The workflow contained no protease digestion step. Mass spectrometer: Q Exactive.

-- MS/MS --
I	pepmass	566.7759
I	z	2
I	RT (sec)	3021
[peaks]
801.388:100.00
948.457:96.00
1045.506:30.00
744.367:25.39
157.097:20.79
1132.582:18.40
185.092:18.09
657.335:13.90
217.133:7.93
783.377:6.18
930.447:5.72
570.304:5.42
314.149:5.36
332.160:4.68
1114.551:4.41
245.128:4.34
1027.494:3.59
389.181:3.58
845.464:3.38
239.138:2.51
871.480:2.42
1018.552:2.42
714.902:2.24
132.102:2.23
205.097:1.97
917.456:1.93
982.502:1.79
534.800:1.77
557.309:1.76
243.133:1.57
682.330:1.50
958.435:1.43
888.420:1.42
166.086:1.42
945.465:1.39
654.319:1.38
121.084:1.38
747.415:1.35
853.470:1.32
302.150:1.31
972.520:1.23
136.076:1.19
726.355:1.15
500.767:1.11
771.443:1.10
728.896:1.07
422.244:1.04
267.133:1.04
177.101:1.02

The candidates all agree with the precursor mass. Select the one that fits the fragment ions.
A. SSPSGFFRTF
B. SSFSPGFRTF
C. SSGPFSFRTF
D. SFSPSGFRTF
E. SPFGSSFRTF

SPFGSSFRTF (E). Per candidate, the matched b and y ions number 4 for A, 4 for B, 5 for C, 4 for D and 11 for E.

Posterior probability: 99%
Peak labels: 157.097 a2, 166.086 y1, 177.101 int FG-CO, 185.092 b2, 205.097 int FG, 217.133 int PF-CO, 245.128 int PF, 267.133 y2, 302.150 int PFG, 314.149 b3-H2O, 332.160 b3, 389.181 b4, 570.304 y4, 657.335 y5, 726.355 y6-H2O, 744.367 y6, 783.377 y7-H2O, 801.388 y7, 930.447 y8-H2O, 948.457 y8, 1027.494 y9-H2O, 1045.506 y9